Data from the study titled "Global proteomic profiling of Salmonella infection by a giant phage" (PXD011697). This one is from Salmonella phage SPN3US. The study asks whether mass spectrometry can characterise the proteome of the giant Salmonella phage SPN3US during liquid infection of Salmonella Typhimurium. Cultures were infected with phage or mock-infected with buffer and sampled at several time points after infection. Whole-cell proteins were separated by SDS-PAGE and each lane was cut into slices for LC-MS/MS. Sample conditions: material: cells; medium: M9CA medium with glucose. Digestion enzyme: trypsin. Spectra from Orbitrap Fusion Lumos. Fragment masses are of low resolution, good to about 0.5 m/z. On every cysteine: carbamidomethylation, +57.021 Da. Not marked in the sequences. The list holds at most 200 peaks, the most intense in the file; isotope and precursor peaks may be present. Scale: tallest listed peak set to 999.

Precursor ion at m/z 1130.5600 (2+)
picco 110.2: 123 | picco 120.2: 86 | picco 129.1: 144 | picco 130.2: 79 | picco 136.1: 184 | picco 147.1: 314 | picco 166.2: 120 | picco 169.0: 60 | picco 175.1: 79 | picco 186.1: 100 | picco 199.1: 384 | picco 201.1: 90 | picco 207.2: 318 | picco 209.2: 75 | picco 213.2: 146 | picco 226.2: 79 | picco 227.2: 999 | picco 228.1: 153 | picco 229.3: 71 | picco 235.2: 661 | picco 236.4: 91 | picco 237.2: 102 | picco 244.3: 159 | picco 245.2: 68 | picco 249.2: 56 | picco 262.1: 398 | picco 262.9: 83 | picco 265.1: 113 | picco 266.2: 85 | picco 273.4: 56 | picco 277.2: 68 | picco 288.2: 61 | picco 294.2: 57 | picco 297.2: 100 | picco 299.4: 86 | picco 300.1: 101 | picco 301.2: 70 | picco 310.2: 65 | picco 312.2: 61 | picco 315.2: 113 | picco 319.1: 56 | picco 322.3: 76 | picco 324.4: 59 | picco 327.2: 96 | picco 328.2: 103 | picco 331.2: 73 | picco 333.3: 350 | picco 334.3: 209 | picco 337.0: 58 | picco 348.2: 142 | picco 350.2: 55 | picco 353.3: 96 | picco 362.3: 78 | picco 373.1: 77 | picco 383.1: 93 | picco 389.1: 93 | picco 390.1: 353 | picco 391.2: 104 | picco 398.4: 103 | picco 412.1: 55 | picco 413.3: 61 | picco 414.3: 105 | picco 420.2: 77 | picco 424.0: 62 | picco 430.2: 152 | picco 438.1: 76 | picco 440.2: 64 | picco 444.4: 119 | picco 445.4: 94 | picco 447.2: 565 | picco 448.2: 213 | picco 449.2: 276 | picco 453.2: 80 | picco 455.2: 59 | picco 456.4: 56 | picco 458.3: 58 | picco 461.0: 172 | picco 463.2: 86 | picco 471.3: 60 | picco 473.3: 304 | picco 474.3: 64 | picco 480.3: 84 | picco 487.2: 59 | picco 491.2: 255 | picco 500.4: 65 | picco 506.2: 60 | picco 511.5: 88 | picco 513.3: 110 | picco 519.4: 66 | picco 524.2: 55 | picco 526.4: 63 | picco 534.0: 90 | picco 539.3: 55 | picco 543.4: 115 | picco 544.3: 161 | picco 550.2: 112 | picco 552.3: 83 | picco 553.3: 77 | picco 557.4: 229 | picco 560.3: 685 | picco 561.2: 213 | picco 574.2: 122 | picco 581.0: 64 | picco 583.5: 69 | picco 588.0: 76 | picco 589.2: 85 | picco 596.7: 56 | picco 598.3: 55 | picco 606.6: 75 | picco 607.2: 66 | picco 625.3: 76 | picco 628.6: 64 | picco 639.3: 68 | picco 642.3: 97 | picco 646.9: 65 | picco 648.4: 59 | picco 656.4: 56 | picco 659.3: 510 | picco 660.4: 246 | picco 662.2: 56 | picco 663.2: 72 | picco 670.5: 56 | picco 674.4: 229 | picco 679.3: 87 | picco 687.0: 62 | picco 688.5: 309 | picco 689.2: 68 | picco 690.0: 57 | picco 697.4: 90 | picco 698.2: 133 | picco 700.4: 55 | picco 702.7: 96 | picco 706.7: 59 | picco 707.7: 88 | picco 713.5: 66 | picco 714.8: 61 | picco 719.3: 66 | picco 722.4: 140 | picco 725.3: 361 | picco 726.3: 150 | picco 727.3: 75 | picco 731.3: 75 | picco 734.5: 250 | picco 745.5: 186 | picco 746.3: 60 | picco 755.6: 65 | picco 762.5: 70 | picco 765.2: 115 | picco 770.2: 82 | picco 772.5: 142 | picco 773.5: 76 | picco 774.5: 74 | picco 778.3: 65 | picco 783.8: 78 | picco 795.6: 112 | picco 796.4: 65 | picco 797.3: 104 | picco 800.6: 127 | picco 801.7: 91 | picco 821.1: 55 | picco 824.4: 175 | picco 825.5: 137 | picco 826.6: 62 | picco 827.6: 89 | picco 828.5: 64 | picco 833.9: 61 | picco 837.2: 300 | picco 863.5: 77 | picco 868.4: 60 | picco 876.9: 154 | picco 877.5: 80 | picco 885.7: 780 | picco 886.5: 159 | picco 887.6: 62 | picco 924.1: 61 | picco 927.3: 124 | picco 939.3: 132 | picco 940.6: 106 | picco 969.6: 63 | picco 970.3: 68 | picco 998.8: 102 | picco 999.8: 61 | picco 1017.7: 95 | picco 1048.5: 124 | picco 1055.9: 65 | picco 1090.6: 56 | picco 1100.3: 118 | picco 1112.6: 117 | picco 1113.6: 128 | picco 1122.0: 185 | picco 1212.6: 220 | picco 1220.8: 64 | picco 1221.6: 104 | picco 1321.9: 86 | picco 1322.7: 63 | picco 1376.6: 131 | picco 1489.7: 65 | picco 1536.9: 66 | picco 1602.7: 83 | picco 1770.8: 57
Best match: (+26)-AEYTPHVDTGDYIIVLNADK, 0.85; alternatively another sequence or form, 0.15
Mods: an acetaldehyde adduct on the N-terminus
Calculated mass: 2259.1059 Da
Matched intensity: 40%
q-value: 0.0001
Stretches of unproven order: A1-E2, G10-D11
Fragment ions: imm H 110.2 | y1-H2O 129.1 | imm Y 136.1 | y1 147.1 | a2 199.1 | b2-H2O 209.2 | b2 227.2 | y2 262.1 | y3-H2O 315.2 | y3 333.3 | b3 390.1 | b3 13C 391.2 | y4-NH3 430.2 | y4 447.2 | y4 13C 448.2 | a4 463.2 | b4-H2O 473.3 | b4-H2O 13C 474.3 | b4 491.2 | y5 560.3 | y5 13C 561.2 | y6-NH3 642.3 | y6 659.3 | y6 13C 660.4 | b12++ 688.5 | a6 697.4 | b6 725.3 | b6 13C 726.3 | y7 772.5 | y7 13C 773.5 | b7 824.4 | y15++ 837.2 | y16++ or y8 885.7 | b8 939.3 | y18++ 1017.7 | y9 1048.5 | b11 1212.6 | y11 1220.8